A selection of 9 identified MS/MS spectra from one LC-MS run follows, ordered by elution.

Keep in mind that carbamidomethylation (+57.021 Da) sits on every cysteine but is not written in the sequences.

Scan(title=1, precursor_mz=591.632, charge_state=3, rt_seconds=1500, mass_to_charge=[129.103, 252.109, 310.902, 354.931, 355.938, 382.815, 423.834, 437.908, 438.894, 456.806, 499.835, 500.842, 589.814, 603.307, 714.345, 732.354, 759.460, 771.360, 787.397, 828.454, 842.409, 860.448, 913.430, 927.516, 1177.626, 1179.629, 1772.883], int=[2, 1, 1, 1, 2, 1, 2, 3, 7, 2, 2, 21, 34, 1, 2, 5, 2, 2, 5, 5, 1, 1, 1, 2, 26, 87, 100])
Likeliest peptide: AQDKVNDAAKENAEAAK (0.90)
Modifications: none
Fragment assignments:
y1-18: 129.103
y6: 603.307
y7-18: 714.345
y7: 732.354
b7: 771.360
y15^2: 787.397
b8: 842.409
y8: 860.448
b9: 913.430
parent: 1772.883

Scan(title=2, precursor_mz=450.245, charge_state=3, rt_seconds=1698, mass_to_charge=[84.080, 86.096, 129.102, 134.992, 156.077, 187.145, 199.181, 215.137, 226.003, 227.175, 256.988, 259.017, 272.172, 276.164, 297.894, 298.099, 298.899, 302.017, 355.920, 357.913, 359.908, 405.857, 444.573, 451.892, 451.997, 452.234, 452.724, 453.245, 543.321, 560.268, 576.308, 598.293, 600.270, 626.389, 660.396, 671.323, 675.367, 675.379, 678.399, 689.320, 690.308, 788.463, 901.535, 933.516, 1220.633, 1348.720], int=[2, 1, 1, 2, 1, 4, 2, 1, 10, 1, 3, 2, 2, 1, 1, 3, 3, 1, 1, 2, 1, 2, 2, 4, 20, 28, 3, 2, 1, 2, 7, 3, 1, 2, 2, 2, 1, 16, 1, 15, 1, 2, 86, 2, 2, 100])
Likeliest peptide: KSAEPASPKPSLH (0.90)
Modifications: none; Species: Pseudomonas fluorescens
Fragment assignments:
imm. K-17: 84.080
imm. L/I: 86.096
y1: 156.077
parent-17^3: 444.573
y4: 453.245
b7: 671.323
y6: 678.399
y9: 933.516
y12: 1220.633
parent: 1348.720

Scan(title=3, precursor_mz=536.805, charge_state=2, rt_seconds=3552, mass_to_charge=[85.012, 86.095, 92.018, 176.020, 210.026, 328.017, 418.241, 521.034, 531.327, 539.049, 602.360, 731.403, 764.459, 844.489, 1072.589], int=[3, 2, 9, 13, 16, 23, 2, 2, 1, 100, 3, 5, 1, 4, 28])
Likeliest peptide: EVIEALTAAR (0.90)
Modifications: none
Fragment assignments:
imm. L/I: 86.095
y4: 418.241
y5: 531.327
y6: 602.360
y7: 731.403
y8: 844.489

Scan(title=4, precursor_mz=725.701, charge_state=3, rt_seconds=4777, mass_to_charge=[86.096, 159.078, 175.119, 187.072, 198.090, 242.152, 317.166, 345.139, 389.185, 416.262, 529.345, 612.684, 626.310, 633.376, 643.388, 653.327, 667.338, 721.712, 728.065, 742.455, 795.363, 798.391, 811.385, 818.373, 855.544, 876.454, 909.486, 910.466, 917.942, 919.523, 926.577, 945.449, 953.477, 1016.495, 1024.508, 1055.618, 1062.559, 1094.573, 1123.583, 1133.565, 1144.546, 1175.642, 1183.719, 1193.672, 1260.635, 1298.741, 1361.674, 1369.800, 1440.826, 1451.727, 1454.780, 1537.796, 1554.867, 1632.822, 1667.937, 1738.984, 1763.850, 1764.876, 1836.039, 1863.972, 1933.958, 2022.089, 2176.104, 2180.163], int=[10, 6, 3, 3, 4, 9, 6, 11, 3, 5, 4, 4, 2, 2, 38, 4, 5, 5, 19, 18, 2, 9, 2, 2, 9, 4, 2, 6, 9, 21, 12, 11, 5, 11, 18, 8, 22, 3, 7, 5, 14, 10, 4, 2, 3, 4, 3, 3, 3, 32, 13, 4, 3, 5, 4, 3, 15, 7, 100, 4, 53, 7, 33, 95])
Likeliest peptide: IQVAMGDVTHVASETIQGYR (0.99)
Modifications: none
Fragment assignments:
imm. L/I: 86.096
y1: 175.119
b2: 242.152
b18-18^2: 910.466
y17^2: 917.942
y8: 953.477
y9: 1024.508
y10: 1123.583
b11-18: 1133.565
y11: 1260.635
y12: 1361.674
y15: 1632.822
y16: 1763.850
y18: 1933.958
Probable second peptide in the scan: M(+15.99)QISVNEFLTPR [z=2] - b3 389.185, y5 633.376, b7 818.373, y9 1062.559, y10 1175.642

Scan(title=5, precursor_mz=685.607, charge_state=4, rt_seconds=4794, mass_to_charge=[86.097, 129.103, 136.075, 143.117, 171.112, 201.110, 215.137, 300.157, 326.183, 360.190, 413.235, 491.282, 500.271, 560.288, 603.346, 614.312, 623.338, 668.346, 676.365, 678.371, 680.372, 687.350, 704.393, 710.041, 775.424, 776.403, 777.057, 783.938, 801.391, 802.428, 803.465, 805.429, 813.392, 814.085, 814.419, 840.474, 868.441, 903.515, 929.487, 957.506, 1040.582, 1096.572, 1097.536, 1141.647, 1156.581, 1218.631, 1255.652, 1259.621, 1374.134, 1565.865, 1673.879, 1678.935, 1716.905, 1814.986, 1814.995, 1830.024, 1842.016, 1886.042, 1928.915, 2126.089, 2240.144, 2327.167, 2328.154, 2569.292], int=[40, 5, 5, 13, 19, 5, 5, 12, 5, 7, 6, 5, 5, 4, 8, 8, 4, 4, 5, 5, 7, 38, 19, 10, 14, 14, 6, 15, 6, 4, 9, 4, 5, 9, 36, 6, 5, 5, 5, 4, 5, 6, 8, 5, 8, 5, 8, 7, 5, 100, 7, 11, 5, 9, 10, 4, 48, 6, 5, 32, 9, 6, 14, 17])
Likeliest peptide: GLELSNPDDENIRPMREGIELTLK (0.90)
Modifications: none; Species: Pseudomonas fluorescens
Fragment assignments:
imm. L/I: 86.097
y1-18: 129.103
a2: 143.117
b2: 171.112
b3: 300.157
b4: 413.235
b5: 500.271
b6: 614.312
y20^3: 776.403
y21^3: 814.085
y16^2: 957.506
y18: 2126.089
y19: 2240.144
y20: 2327.167
y20 iso1: 2328.154
y22: 2569.292

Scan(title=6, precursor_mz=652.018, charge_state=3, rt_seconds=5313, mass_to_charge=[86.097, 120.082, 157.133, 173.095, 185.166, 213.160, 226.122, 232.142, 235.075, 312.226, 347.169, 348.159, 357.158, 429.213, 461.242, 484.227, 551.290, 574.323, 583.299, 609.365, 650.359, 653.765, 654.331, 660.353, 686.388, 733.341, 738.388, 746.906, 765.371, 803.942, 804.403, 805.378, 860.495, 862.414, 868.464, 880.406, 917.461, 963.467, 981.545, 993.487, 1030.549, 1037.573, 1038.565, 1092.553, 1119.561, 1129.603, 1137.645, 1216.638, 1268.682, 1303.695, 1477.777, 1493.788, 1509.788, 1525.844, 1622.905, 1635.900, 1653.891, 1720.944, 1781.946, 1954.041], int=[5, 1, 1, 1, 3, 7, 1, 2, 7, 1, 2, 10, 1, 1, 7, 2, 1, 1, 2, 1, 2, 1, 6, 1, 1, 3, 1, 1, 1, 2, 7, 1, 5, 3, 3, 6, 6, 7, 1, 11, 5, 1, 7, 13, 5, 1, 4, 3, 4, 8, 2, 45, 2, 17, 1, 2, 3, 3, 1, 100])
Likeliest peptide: TAQQPLVSVIIASYNHGR (0.90)
Modifications: none
Fragment assignments:
imm. L/I: 86.097
b2: 173.095
y2: 232.142
b4: 429.213
y6: 733.341
y8: 917.461
y9: 1030.549
y10: 1129.603
y11: 1216.638
y14: 1525.844
y15-18: 1635.900
y15: 1653.891
y16: 1781.946

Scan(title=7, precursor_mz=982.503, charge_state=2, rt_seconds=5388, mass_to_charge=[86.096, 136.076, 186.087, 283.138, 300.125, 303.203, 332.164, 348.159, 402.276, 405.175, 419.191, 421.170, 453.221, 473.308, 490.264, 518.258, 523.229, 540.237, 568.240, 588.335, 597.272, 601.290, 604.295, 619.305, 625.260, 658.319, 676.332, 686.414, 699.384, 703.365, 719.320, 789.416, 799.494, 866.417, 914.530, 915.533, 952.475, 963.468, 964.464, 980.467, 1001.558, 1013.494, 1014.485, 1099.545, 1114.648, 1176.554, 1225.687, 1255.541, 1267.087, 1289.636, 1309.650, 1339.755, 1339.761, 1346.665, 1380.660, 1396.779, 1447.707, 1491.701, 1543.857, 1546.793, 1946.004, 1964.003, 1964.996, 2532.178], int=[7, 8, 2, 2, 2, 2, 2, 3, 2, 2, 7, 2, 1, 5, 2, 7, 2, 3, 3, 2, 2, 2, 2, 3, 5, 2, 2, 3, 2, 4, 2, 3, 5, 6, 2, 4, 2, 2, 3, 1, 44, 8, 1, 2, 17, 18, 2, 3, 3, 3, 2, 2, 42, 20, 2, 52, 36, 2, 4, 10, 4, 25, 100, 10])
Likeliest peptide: AAYDFGPQLSDLNVAVGVK (0.99)
Modifications: none
Fragment assignments:
imm. L/I: 86.096
imm. Y: 136.076
int. GPQ: 283.138
y3: 303.203
y4: 402.276
b4: 421.170
y5: 473.308
b5: 568.240
b6: 625.260
y7: 686.414
y8: 799.494
y9: 914.530
b9: 963.468
b9 iso1: 964.464
y10: 1001.558
y11: 1114.648
y12-17: 1225.687
y13: 1339.761
y14: 1396.779
b14: 1491.701
y15: 1543.857
parent: 1964.003

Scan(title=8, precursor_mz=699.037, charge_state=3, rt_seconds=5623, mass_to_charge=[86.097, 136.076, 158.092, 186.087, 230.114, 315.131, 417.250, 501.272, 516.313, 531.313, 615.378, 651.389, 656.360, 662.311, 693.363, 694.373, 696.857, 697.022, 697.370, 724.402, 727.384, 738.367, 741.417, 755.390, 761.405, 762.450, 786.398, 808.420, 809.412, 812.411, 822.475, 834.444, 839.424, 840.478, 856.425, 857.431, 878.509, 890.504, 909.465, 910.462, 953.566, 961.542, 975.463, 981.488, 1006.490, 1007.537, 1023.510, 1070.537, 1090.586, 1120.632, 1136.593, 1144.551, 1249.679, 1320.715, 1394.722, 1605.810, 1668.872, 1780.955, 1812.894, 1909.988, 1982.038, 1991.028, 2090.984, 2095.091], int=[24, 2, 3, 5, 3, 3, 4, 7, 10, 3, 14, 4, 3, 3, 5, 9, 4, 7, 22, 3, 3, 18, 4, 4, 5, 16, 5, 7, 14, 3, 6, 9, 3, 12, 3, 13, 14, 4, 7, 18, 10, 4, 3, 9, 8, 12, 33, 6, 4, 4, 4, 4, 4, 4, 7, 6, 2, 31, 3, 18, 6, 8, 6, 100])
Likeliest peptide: NAELM(+15.99)SLAEIEGGIATFGKK (0.90)
Modifications: oxidation on M5
Fragment assignments:
imm. L/I: 86.097
a2: 158.092
b2: 186.087
b3: 315.131
y6: 651.389
parent-17^3: 693.363
y16^2: 834.444
y9: 878.509
b9: 975.463
y10: 1007.537
b10-18: 1070.537
y11: 1120.632
y12: 1249.679
y13: 1320.715
y17: 1780.955
y18: 1909.988

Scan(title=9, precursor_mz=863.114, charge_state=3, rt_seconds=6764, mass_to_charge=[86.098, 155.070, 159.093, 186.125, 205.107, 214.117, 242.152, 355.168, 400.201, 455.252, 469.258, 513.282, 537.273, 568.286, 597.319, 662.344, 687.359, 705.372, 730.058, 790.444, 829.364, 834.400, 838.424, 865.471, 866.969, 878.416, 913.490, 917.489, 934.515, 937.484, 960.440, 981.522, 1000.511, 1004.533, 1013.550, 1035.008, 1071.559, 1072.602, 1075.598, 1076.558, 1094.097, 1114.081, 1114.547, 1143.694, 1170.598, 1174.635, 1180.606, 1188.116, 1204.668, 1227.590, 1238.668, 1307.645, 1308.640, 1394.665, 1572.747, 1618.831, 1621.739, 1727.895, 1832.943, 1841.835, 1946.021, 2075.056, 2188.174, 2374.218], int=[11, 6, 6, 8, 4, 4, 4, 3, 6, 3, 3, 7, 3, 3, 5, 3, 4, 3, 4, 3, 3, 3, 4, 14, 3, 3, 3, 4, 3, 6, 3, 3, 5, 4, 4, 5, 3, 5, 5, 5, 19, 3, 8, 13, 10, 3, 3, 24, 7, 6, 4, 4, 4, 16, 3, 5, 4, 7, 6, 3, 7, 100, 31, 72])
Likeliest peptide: NVWLPEVELISHGLSNYVTFNR (0.90)
Modifications: none; Species: Pseudomonas fluorescens
Fragment assignments:
imm. L/I: 86.098
imm. W: 159.093
a2: 186.125
b2: 214.117
b3: 400.201
b4: 513.282
y4: 537.273
b19^2: 1076.558
y10: 1170.598
y11: 1307.645
y11 iso1: 1308.640
y12: 1394.665
y18: 2075.056
y19: 2188.174
y20: 2374.218

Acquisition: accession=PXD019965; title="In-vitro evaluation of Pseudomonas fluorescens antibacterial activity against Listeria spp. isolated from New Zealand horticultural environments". Organism: Pseudomonas fluorescens. Cultures grown 24 h in BHI broth, pelleted; whole-cell lysates urea-denatured, cysteines alkylated with iodoacetamide, trypsin digested; nanoLC-MS/MS on TripleTOF 6600 with information-dependent acquisition, ProteinPilot search against UniProt P. fluorescens. Conditions of this sample: material: cells; medium: BHI broth; time: 24 h growth; extract: whole-cell lysate, tryptic digest. Proteolysis: trypsin. Mass spectrometer: TripleTOF 6600.